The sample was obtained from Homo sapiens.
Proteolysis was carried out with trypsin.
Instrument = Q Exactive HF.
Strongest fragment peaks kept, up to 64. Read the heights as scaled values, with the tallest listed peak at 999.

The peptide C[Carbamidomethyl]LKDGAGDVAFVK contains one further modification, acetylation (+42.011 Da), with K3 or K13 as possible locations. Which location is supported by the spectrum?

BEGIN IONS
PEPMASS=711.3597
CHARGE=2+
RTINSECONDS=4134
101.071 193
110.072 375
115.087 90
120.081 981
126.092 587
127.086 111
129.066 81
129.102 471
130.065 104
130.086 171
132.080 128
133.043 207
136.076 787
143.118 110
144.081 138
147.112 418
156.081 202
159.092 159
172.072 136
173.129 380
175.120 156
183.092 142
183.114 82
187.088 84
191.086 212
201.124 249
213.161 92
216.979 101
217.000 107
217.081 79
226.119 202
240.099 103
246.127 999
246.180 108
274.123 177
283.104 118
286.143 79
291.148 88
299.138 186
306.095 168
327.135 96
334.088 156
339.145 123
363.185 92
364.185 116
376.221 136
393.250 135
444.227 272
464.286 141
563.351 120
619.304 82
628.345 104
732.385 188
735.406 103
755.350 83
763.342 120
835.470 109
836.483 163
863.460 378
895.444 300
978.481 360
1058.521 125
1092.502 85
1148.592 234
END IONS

K3, not K13, is consistent with y1 at 147.112, y9 at 863.460 and y10 at 978.481. The modification is located at K3, i.e. C[Carbamidomethyl]LK[Acetyl]DGAGDVAFVK.

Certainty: highly likely
Marked peaks: 246.127: a2, 120.081: imm F, 126.092: imm K(ac)-17, 129.102: y1-18, 147.112: y1, 863.460: y9, 978.481: y10, 444.227: b3, 1148.592: y11, 133.043: a1, 274.123: b2, 130.086: y1-17, 464.286: y4, 376.221: y3-17, 393.250: y3, 563.351: y5, 143.118: imm K(ac), 246.180: y2, 735.406: y7